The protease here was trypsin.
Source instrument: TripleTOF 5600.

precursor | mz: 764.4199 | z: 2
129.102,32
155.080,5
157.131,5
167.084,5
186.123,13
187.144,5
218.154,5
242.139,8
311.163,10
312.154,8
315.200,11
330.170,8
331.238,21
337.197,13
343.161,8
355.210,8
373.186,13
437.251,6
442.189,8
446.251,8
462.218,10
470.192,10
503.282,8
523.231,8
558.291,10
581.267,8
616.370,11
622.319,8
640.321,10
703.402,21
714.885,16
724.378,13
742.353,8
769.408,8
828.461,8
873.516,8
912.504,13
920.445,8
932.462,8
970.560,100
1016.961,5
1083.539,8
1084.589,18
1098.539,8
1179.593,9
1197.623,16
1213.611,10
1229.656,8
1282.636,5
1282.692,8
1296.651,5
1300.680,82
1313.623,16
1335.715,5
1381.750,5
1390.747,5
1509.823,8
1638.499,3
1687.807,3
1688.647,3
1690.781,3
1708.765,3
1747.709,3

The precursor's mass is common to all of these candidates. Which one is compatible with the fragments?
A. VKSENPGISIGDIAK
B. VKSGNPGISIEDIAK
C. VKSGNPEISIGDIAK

A. Matches (b and y ions) = 15 for A, 7 for B and 10 for C.

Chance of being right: 99%
Annotated peaks:
129.102 → y1-18
155.080 → int. PG
218.154 → y2
315.200 → b3
331.238 → y3
437.251 → y9^2
503.282 → y5
558.291 → b5
616.370 → y6
703.402 → y7
714.885 → y14^2
873.516 → y9
970.560 → y10
1084.589 → y11
1179.593 → b12-18
1197.623 → b12
1300.680 → y13
1381.750 → b14